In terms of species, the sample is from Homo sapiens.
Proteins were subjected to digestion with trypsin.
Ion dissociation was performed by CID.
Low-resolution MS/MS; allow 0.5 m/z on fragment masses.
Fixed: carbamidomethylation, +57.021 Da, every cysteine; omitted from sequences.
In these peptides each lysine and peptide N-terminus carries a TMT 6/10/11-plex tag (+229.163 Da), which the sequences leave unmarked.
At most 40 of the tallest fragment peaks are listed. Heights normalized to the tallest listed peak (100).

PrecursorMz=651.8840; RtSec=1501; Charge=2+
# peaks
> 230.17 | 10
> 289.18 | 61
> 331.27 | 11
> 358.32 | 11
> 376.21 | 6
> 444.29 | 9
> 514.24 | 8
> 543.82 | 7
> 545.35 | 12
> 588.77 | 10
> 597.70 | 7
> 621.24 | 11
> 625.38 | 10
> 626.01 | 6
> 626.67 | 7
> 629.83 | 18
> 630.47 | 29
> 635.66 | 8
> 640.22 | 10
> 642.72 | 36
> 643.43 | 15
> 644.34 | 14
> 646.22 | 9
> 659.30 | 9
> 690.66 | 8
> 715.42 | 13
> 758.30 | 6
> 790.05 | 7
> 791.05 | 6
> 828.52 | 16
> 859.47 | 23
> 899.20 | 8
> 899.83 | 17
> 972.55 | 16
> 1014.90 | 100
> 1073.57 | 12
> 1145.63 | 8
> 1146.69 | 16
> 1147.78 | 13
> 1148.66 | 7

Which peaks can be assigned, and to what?
289.18 [y3] | 659.30 [y7] | 758.30 [y8] | 859.47 [y9] | 972.55 [y10] | 331.27 [b1] | 444.29 [b2] | 545.35 [b3] | 715.42 [b5] | 828.52 [b6] | 642.72 [parent-H2O++]

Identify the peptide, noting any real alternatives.
TITVALADGGR (very strong, 99%)